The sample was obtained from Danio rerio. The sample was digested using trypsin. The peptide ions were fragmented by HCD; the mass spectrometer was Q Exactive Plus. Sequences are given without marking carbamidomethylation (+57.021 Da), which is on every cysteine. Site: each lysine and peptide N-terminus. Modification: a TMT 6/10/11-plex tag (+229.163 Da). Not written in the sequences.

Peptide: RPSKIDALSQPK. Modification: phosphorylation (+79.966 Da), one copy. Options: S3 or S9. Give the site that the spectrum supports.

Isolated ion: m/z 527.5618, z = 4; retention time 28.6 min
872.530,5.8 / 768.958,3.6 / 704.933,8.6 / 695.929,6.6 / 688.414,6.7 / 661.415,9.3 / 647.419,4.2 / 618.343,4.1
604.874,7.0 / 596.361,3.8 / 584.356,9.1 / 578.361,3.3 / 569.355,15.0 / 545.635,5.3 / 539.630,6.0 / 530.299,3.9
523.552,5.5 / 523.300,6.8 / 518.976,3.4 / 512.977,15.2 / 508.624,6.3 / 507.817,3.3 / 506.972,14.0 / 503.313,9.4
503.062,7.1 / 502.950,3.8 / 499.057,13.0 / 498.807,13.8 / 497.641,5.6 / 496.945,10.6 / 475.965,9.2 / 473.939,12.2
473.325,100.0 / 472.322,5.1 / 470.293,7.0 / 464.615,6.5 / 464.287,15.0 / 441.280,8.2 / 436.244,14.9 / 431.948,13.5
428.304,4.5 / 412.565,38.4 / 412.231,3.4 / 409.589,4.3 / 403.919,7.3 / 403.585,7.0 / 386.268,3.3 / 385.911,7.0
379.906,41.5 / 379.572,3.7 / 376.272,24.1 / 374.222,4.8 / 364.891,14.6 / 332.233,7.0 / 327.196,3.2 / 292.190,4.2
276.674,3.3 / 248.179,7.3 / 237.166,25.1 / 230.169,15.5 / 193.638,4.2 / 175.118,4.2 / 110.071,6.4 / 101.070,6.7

Judged by b6^3 at 412.565, b7^3 at 436.244 and b8^3 at 473.939, the fit is to S3 and not to S9. Site = S3; peptide = RPS[+79.9663]KIDALSQPK.

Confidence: 99%
Assignments: 101.07 is immonium Q, 193.64 is b1^2, 230.17 is cleaved tag, 237.17 is y2^2, 276.67 is b3-98^2, 374.22 is b5^3, 376.27 is y1, 386.27 is b1, 412.57 is b6^3, 436.24 is b7^3, 473.33 is y2, 473.94 is b8^3, 502.95 is b9^3, 503.06 is precursor-98^4, 503.31 is precursor-98^4 isotope, 523.30 is precursor-17^4, 523.55 is precursor-17^4 isotope, 545.64 is b10^3, 569.36 is b6-98^2, 584.36 is y3-17, 604.87 is b7-98^2, 618.34 is b6^2, 661.42 is b8-98^2, 688.41 is y4, 704.93 is b9-98^2, 768.96 is b10-98^2, 872.53 is y6